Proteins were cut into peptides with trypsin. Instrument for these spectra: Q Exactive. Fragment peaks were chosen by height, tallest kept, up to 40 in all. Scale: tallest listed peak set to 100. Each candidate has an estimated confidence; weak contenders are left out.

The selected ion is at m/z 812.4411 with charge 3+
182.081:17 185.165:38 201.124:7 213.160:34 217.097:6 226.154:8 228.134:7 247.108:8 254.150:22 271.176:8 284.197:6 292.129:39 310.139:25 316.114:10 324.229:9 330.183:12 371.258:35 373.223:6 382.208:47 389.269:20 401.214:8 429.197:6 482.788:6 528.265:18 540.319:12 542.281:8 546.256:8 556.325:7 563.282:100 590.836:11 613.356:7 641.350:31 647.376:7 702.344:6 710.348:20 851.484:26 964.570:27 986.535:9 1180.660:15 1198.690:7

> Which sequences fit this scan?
{"LVAEDIPLLFSLLSDVFPGVQY": 0.99}

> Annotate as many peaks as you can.
182.081 y1
185.165 a2
201.124 internal SL
213.160 b2
228.134 internal VQ
254.150 internal PGV
284.197 b3
292.129 y2-H2O
310.139 y2
316.114 internal AED
324.229 internal IPL
382.208 internal PGVQ
429.197 internal AEDI
528.265 b5
546.256 y5-NH3
563.282 y5
613.356 a6
641.350 b6
710.348 y6
851.484 b8
964.570 b9
1180.660 b11-H2O

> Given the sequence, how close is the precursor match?
Calculation gives m/z 812.4418, hence an error of -0.9 ppm.

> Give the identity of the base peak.
The peak at m/z 563.282 is assigned to y5, which represents the last 5 residues (PGVQY), charge 1+.

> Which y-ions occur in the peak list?
y1, y2, y5 and y6.

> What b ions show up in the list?
b2, b3, b5, b6, b8 and b9.